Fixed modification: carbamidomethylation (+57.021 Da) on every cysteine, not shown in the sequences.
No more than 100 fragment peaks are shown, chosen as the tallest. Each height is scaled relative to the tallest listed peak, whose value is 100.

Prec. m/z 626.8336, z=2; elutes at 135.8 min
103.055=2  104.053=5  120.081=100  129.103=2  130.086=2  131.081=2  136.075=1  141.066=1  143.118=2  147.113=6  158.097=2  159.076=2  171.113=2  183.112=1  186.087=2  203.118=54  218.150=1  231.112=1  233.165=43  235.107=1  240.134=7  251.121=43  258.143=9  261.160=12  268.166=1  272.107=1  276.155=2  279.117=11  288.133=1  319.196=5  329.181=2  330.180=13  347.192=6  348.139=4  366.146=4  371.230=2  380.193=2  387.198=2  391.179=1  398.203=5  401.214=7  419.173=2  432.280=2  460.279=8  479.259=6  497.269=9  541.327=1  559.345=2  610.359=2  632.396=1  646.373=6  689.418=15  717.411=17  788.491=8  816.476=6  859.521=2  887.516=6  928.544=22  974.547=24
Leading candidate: FMSAVASVLAEK (confidence 99%)
PTMs: none
Calculated monoisotopic mass: 1251.6533 Da
Share of listed intensity explained: 55%
Cleavages seen: 10 of 11
Precursor neutral mass: 1251.653 Da
Order taken from the database: F1-M2
Matched peaks: 104.053 -> Imm-M | 120.081 -> Imm-F | 129.103 -> y1-H2O+ | 130.086 -> y1-NH3+ | 131.081 -> int. SA-CO | 141.066 -> int. SA-H2O | 143.118 -> int. AV-CO | 147.113 -> y1+ | 159.076 -> int. SA | 171.113 -> int. AV | 251.121 -> a2+ | 258.143 -> y2-H2O+ | 276.155 -> y2+ | 279.117 -> b2+ | 329.181 -> y3-H2O+ | 347.192 -> y3+ | 348.139 -> b3-H2O+ | 366.146 -> b3+ | 371.230 -> int. ASVL | 419.173 -> b4-H2O+ | 460.279 -> y4+ | 479.259 -> y10-NH3++ | 541.327 -> y5-H2O+ | 559.345 -> y5+ | 646.373 -> y6+ | 717.411 -> y7+ | 816.476 -> y8+ | 887.516 -> y9+ | 974.547 -> y10+

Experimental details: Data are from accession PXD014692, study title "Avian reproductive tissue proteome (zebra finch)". Species of origin: Taeniopygia guttata. Recorded for this sample: run type: fraction series; extract: RIPA buffer protein extract, SDS-PAGE in-gel tryptic digest. enzyme=trypsin. Acquisition: HCD on Q Exactive.